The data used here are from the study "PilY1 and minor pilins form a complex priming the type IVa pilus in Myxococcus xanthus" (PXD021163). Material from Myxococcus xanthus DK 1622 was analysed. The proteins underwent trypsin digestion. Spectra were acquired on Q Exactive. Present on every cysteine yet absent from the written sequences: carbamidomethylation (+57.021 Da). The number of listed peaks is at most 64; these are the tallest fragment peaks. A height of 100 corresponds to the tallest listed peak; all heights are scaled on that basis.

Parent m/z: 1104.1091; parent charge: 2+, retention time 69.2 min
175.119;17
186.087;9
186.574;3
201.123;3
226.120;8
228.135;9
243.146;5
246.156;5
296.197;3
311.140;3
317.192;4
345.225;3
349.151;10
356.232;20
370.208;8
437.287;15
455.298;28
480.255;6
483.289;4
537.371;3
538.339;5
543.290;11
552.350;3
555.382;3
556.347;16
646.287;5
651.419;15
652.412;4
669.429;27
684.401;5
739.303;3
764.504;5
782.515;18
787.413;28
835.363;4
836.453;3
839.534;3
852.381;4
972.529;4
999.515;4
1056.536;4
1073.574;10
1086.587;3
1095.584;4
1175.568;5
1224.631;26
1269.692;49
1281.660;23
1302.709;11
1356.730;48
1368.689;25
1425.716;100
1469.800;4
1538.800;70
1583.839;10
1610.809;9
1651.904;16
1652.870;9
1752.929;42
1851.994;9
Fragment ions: 175.119 is y1 +R | 246.156 is y2 +A | 317.192 is y3 +A | 480.255 is y4 +Y | 836.453 is y8 | 999.515 is y9 +Y | 1056.536 is y10 +G | 1224.631 is y12 +PA | 1281.660 is y13 +G | 1368.689 is y14 +S | 1425.716 is y15 +G | 1538.800 is y16 +I | 1752.929 is y18 +TI | 1851.994 is y19 +V | 228.135 is b2 +IN | 356.232 is b3 +K | 455.298 is b4 +V | 556.347 is b5 +T | 669.429 is b6 +I | 782.515 is b7 +I | 839.534 is b8 +G | 437.287 is b4-H2O | 538.339 is b5-H2O | 651.419 is b6-H2O | 764.504 is b7-H2O | 972.529 is b20-H2O++ | 201.123 is internal-VT | 226.120 is internal-GPA | 243.146 is internal-NK
Sequence: INKVTIIGSGPAGYTAAIYAAR
Match confidence: near certain, 99%
Molecular formula: C100H163N27O29
Calculated monoisotopic mass: 2206.2110 Da
Precursor mass error: -3.3 ppm
Explained intensity: 64%
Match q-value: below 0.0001
Neutral mass: 2206.204 Da